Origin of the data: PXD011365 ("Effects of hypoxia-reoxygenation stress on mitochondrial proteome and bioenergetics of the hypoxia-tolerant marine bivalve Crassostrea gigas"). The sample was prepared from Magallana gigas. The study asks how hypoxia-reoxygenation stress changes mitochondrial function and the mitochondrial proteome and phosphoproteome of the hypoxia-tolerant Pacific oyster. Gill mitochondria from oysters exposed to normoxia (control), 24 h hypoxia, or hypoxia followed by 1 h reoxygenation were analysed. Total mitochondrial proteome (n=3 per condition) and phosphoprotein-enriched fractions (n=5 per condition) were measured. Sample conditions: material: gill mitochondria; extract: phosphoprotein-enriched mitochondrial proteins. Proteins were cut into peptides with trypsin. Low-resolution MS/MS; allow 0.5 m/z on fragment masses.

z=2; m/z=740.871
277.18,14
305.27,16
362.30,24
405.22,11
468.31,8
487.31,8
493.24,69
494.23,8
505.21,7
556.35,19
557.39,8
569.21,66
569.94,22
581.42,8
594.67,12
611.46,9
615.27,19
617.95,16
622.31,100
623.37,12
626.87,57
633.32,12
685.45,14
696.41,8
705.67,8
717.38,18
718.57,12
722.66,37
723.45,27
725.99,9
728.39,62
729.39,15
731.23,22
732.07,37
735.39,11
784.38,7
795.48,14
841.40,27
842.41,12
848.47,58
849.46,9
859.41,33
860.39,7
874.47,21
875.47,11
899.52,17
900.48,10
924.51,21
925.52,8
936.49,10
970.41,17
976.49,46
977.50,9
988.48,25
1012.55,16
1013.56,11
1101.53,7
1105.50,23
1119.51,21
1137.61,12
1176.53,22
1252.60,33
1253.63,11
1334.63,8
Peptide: EVFEQLLEMGSAK, probability 0.99
Explained intensity: 61% | Backbone bonds with an ion: 9 of 12 | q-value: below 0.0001 | Precursor neutral mass: 1479.727 Da
Ions assigned: 305.27: y3, 362.30: y4, 493.24: y5, 622.31: y6, 735.39: y7, 848.47: y8, 976.49: y9, 1105.50: y10, 1252.60: y11, 626.87: y11^2, 505.21: b4, 633.32: b5, 859.41: b7, 988.48: b8, 1119.51: b9, 1176.53: b10, 717.38: y7-H2O, 615.27: b5-H2O, 728.39: b6-H2O, 841.40: b7-H2O, 970.41: b8-H2O, 1101.53: b9-H2O, 732.07: precursor-H2O^2, 494.23: y5 M+1, 623.37: y6 M+1, 729.39: b6-H2O M+1, 849.46: y8 M+1, 860.39: b7 M+1, 977.50: y9 M+1, 1253.63: y11 M+1